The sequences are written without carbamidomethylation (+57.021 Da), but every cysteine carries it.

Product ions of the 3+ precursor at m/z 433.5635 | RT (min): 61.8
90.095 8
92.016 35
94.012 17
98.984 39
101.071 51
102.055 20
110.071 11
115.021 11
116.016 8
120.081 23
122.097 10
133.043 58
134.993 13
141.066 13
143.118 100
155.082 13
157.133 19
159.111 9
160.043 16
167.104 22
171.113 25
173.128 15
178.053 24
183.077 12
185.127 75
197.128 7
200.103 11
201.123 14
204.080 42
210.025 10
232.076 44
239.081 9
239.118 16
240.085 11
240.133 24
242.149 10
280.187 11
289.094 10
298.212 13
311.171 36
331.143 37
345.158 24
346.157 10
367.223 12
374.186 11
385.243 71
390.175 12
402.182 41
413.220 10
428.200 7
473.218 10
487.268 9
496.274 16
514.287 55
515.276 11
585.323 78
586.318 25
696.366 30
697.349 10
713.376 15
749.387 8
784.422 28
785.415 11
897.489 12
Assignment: GLCAIAQAESLR[+10.0083] 0.99
Calculated mass: 1297.6688 Da
Precursor mass error: -0.1 ppm
Explained intensity: 58%
Bonds covered: 10 of 11
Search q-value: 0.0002
Neutral mass: 1297.669 Da
Order not fixed by the main ion series: G1-L2
Annotation:
- 101.071: immonium Q
- 102.055: immonium E
- 133.043: immonium C(cam)
- 143.118: a2
- 171.113: b2
- 173.128: internal-SL-CO
- 185.127: y1
- 200.103: internal-AQ
- 201.123: internal-SL
- 204.080: internal-CA-CO
- 232.076: internal-CA
- 298.212: y2
- 331.143: b3
- 345.158: internal-LCA
- 374.186: a4
- 385.243: y3
- 402.182: b4
- 496.274: y4-H2O
- 514.287: y4
- 585.323: y5
- 713.376: y6
- 784.422: y7

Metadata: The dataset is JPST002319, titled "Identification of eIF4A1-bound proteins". The sample analysed here came from Homo sapiens. Protease used: trypsin. Analysis was carried out on Q Exactive.